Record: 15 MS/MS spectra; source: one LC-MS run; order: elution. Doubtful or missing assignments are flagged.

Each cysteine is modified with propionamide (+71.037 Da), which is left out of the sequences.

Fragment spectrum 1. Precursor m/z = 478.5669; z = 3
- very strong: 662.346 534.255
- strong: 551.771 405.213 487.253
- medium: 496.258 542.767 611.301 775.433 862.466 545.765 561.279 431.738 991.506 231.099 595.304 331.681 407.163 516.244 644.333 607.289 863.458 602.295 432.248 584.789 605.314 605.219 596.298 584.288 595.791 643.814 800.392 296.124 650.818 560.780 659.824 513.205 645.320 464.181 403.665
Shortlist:
1. ETT[Dehydrated]EESIKETER (uncertain, 50%)
2. ET[Dehydrated]TEESIKETER (outside chance, 25%)
3. E[Dehydrated]TTEESIKETER (outside chance, 10%)
Source protein: Guanine deaminase (GDA, Q9Y2T3)
Taxon: Homo sapiens
Peak annotations (first sequence): 231.099 is b2; 296.124 is b3-18; 331.681 is y5(2+); 405.213 is y3; 431.738 is y7(2+); 487.253 is y8-18(2+); 496.258 is y8(2+); 516.244 is y4-18; 534.255 is y4; 551.771 is y9-18(2+); 560.780 is y9(2+); 602.295 is y10(2+); 643.814 is y11-18(2+); 644.333 is y5-18; 645.320 is y5-17; 662.346 is y5; 775.433 is y6; 862.466 is y7; 991.506 is y8

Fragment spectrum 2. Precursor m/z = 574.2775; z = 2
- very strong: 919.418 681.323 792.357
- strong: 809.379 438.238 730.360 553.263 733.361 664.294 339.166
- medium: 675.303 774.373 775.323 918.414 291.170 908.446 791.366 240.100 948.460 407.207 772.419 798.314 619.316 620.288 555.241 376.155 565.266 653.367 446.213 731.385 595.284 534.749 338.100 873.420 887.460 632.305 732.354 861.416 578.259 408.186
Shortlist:
1. [Glu->pyro-Glu]-EQVQQDFSGK (favoured, 75%)
Peak annotations: 240.100 is b2; 291.170 is y3; 339.166 is b3; 438.238 is y4; 446.213 is y8-17(2+); 553.263 is y5; 565.266 is parent-18(2+); 578.259 is b5-17; 595.284 is b5; 664.294 is y6-17; 681.323 is y6; 791.366 is y7-18; 792.357 is y7-17; 809.379 is y7; 908.446 is y8

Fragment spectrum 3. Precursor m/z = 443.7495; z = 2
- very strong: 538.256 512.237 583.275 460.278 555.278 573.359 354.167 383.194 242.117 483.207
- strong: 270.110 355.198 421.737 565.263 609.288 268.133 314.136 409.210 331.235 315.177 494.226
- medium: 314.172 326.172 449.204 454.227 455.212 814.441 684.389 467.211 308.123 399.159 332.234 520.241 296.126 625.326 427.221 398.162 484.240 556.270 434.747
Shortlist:
1. TTE[Dehydrated]LEALK (uncertain, 40%)
2. T[Dehydrated]TELEALK (outside chance, 25%)
3. TT[Dehydrated]ELEALK (outside chance, 25%)
Source protein: Neurofilament heavy polypeptide (NEFH, P12036)
Taxon: Homo sapiens
Peak annotations (first sequence): 296.126 is b3-18; 314.136 is b3; 314.172 is internal-LEA; 326.172 is internal-TE[Dehydrated]L; 331.235 is y3; 354.167 is internal-E[Dehydrated]LE; 409.210 is b4-18; 427.221 is b4; 434.747 is parent-18(2+); 455.212 is internal-TE[Dehydrated]LE; 460.278 is y4; 538.256 is b5-18; 556.270 is b5; 573.359 is y5; 609.288 is b6-18; 684.389 is y6

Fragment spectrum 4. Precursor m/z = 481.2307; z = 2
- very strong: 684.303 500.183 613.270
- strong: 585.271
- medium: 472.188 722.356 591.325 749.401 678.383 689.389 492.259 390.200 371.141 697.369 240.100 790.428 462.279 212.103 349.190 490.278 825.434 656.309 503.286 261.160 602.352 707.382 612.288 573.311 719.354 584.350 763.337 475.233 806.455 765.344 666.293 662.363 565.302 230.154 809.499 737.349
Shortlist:
1. QE[Dehydrated]MELAMK (probable, 85%)
Backbone bonds with an ion: 5 of 7
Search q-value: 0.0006
Source protein: Protein RUFY3 (RUFY3, Q7L099)
Taxon: Homo sapiens
Peak annotations: 212.103 is a2; 240.100 is b2; 349.190 is y3; 371.141 is b3; 462.279 is y4; 472.188 is a4; 500.183 is b4; 573.311 is y5-18; 585.271 is a5; 591.325 is y5; 613.270 is b5; 656.309 is a6; 666.293 is b6-18; 684.303 is b6; 722.356 is y6

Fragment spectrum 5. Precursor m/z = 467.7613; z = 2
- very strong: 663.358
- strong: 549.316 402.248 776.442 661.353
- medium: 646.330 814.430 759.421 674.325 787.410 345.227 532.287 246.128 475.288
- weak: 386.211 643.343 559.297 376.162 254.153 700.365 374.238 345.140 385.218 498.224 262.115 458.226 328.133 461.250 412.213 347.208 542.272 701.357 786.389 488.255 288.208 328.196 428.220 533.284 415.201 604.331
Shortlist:
1. GTLNFGGIR (secure, 99%)
Backbone bonds with an ion: 6 of 8
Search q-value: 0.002
Source protein: V-type proton ATPase 116 kDa subunit a 1 (ATP6V0A1, Q93050)
Taxon: Homo sapiens
Peak annotations: 254.153 is b3-18; 288.208 is y2; 328.196 is y3-17; 345.227 is y3; 376.162 is internal-NFGG; 385.218 is y4-17; 386.211 is b4; 402.248 is y4; 532.287 is y5-17; 533.284 is b5; 549.316 is y5; 646.330 is y6-17; 663.358 is y6; 759.421 is y7-17; 776.442 is y7

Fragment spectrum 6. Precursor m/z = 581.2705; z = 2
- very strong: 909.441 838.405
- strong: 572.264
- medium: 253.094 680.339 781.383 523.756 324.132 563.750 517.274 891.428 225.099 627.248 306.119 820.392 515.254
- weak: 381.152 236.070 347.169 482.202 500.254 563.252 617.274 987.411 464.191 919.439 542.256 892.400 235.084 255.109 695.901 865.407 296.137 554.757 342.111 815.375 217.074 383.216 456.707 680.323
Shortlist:
1. DHAGTYGLGDR (secure, 99%)
Backbone bonds with an ion: 8 of 10
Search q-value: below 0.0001
Source protein: Microtubule-associated protein tau (MAPT, P10636)
Taxon: Homo sapiens
Peak annotations: 225.099 is a2; 235.084 is b2-18; 253.094 is b2; 296.137 is a3; 306.119 is b3-18; 324.132 is b3; 347.169 is y3; 381.152 is b4; 464.191 is b5-18; 482.202 is b5; 500.254 is y5-17; 517.274 is y5; 523.756 is y10(2+); 572.264 is parent-18(2+); 627.248 is b6-18; 680.339 is y6; 781.383 is y7; 815.375 is b8; 820.392 is y8-18; 838.405 is y8; 891.428 is y9-18; 909.441 is y9; 987.411 is b10

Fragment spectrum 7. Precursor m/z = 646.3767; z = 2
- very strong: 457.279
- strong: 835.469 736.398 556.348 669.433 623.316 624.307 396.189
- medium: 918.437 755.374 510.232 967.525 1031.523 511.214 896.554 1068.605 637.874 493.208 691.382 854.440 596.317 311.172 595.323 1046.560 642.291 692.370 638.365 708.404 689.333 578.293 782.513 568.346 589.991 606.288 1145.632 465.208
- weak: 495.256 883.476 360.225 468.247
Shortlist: none found

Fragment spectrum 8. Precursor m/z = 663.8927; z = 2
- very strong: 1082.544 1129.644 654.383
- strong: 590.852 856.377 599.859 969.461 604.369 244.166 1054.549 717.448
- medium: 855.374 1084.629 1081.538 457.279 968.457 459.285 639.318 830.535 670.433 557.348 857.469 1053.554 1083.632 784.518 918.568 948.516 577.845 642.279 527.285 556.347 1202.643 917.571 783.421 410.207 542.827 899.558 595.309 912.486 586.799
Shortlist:
1. GAPT[Dehydrated]TSLISVAVTK (outside chance, 20%)
2. GAPTT[Dehydrated]SLISVAVTK (outside chance, 20%)
Peak annotations (first sequence): 410.207 is b5; 459.285 is y9(2+); 590.852 is y12-18(2+); 599.859 is y12(2+); 604.369 is y6; 717.448 is y7; 830.535 is y8; 899.558 is y9-18; 917.571 is y9; 1083.632 is y11-18; 1084.629 is y11-17

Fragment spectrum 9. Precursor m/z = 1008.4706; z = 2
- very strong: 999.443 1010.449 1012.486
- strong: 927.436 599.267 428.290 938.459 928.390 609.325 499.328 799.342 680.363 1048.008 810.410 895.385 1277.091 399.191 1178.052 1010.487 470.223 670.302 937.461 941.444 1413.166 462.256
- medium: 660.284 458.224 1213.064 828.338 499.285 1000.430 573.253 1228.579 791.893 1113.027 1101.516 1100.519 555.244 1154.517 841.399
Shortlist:
1. QTIDN[Deamidated]SQGAYQEAFDISK (probable, 95%)
Backbone bonds with an ion: 9 of 17
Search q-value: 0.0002
Source protein: 14-3-3 protein theta (YWHAQ, P27348)
Taxon: Homo sapiens
Peak annotations: 458.224 is b4; 462.256 is y4; 555.244 is b5-18; 573.253 is b5; 609.325 is y5; 660.284 is b6; 680.363 is y6; 828.338 is b8-17; 937.461 is y8; 1100.519 is y9; 1101.516 is y9 iso1; 1228.579 is y11

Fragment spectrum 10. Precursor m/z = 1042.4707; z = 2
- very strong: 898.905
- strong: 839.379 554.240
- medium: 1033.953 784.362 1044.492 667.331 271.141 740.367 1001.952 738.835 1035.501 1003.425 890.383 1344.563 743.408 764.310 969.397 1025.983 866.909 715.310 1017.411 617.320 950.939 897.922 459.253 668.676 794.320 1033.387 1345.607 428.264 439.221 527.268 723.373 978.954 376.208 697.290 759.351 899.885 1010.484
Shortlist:
1. WTPNQLM[Oxidation]N[Deamidated]GSVGDLDYEK (favoured, 80%)
Peak annotations: 439.221 is y3; 667.331 is y5; 715.310 is internal-PNQLM[Oxidation]N[Deamidated]; 740.367 is b6; 839.379 is y7; 866.909 is y16-64(2+); 898.905 is y16(2+); 1033.953 is parent-17(2+); 1344.563 is y12

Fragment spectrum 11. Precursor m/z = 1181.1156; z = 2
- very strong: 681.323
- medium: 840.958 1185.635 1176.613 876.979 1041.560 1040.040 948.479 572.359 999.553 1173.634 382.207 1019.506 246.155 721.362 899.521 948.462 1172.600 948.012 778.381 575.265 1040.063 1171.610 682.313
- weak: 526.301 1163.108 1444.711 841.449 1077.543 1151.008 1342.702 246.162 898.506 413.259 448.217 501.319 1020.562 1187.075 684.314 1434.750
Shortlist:
1. N[Deamidated]AGSRFLRSWTWPQTAGVVAR (favoured, 70%)
2. NAGSRFLRSWTWPQTAGVVAR at M+1 (outside chance, 15%)
Source protein: Isoform 2 of Small ribosomal subunit protein uS11m (MRPS11, P82912-2)
Taxon: Homo sapiens
Peak annotations (first sequence): 246.155 is y2; 501.319 is y5; 572.359 is y6; 721.362 is y13-17(2+); 898.506 is y9; 1172.600 is parent-17(2+); 1176.613 is b10; 1185.635 is y11

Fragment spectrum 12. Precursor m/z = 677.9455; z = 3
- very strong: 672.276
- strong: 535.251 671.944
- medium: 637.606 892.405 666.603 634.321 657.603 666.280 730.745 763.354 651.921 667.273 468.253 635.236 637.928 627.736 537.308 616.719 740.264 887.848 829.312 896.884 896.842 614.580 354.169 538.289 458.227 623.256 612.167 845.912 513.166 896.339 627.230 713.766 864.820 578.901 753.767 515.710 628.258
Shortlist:
1. QLELACETQEEVDSWK plus an iron(III) ion in place of three protons (+52.911 Da), site not determined (uncertain, 40%)
Peak annotations: 354.169 is b3-17; 535.251 is y4; 537.308 is b5-18; 538.289 is b5-17; 634.321 is y5; 671.944 is parent-18(3+); 672.276 is parent-17(3+); 730.745 is y11-17(2+); 763.354 is y6; 892.405 is y7

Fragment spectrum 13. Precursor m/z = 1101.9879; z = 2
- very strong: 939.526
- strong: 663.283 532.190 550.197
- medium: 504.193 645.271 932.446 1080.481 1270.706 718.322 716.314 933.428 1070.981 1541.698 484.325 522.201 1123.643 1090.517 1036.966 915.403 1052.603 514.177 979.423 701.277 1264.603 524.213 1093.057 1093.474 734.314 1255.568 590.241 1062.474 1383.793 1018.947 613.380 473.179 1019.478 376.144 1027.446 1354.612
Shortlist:
1. EM[Oxidation]SWIADTYASTIGHYDIN (favoured, 80%)
2. EMSW[Oxidation]IADTYASTIGHYDIN (outside chance, 20%)
Peak annotations (first sequence): 473.179 is internal-GHYD; 522.201 is a4; 532.190 is b4-18; 550.197 is b4; 645.271 is b5-18; 663.283 is b5; 701.277 is y6-17; 716.314 is b6-18; 718.322 is y6; 734.314 is b6; 932.446 is y8; 979.423 is b17(2+); 1019.478 is y9; 1090.517 is y10; 1093.474 is parent-17(2+); 1354.612 is y12

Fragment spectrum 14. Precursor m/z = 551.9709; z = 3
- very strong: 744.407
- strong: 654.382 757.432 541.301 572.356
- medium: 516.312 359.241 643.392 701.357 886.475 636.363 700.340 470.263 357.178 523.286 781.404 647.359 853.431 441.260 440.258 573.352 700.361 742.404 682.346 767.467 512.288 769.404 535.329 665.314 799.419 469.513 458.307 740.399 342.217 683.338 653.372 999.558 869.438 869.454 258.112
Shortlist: none found

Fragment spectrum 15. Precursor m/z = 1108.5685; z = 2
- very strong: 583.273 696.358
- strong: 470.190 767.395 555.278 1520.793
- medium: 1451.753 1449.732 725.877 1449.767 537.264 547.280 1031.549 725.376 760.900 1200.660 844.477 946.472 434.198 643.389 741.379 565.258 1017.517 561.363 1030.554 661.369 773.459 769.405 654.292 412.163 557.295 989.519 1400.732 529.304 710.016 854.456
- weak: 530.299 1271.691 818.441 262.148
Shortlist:
1. [Glu->pyro-Glu]-EVSDGIIAPGYEEEALTILSK (uncertain, 40%)
Peak annotations: 470.190 is b5; 555.278 is a6; 561.363 is y5; 565.258 is b6-18; 583.273 is b6; 696.358 is b7; 725.376 is y13(2+); 725.877 is y13(2+) iso1; 760.900 is y14(2+); 767.395 is b8; 1520.793 is y14

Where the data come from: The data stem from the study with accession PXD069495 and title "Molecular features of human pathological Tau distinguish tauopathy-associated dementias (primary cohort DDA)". The sample material stems from Homo sapiens. Experimental condition: material: cerebral cortex; clinical group: chronic traumatic encephalopathy; extract: sarkosyl-insoluble fraction. enzyme=trypsin. The mass spectrometer used for acquisition was timsTOF Pro.